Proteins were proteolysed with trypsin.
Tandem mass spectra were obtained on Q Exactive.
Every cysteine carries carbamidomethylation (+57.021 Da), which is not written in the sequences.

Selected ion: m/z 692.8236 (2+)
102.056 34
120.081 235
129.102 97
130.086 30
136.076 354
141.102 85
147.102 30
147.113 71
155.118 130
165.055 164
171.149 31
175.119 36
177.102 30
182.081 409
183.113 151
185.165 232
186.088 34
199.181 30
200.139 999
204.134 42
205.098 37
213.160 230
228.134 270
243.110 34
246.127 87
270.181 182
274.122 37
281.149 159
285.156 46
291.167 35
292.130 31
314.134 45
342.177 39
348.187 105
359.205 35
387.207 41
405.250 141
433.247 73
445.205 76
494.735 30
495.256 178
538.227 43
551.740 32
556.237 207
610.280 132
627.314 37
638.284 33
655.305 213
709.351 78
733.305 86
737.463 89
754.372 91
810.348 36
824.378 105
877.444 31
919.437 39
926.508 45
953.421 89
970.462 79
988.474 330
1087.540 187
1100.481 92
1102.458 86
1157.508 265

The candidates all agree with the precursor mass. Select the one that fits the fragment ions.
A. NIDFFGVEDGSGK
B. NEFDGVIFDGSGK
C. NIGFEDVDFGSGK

Answer: C
Count of matched b and y ions: 6 for A, 5 for B and 13 for C.

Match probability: 0.99
Interpreted peaks: 102.056 [imm(E)]; 120.081 [imm(F)]; 129.102 [y1-18]; 130.086 [y1-17]; 147.113 [y1]; 200.139 [a2]; 204.134 [y2]; 228.134 [b2]; 285.156 [b3]; 291.167 [y3]; 292.130 [FGS internal]; 348.187 [y4]; 495.256 [y5]; 610.280 [y6]; 709.351 [y7]; 824.378 [y8]; 953.421 [y9]; 1100.481 [y10]; 1157.508 [y11]